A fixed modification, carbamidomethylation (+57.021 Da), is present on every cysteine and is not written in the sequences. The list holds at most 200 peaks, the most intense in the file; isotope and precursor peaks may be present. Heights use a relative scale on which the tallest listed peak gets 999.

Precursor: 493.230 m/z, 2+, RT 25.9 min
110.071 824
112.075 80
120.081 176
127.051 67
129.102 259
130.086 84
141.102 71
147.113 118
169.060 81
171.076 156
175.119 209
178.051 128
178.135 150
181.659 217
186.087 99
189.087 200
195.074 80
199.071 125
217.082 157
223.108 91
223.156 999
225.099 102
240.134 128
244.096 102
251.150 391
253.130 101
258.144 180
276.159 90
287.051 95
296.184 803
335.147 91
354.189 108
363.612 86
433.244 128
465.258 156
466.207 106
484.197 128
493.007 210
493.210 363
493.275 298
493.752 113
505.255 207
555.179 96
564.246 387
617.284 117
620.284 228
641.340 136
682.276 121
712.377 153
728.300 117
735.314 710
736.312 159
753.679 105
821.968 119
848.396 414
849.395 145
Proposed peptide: HIDDVACR, 99%
Modifications: only the fixed ones | Monoisotopic mass: 984.4447 Da | Explained intensity: 39% | Protein: Probable antibiotic-resistance protein (Rv2303c, Q50662) | Position in protein: 191-198 | Measured neutral mass: 984.445 Da | Order not shown by the fragments: V5-A6
Explained peaks: 175.119 is y1 | 335.147 is y2 | 505.255 is y4 | 253.130 is y4^2+ | 620.284 is y5 | 735.314 is y6 | 848.396 is y7 | 251.150 is b2 | 223.156 is a2 | 110.071 is imm(H) | 736.312 is y6 M+1 | 849.395 is y7 M+1

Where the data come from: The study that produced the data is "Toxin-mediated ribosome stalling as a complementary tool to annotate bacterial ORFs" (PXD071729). Material from Mycobacterium tuberculosis H37Rv was analysed. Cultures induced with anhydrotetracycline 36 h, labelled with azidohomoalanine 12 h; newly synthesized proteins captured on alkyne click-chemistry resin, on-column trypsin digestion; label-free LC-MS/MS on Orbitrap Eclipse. Protease: trypsin. What were the spectra measured on? Orbitrap Eclipse.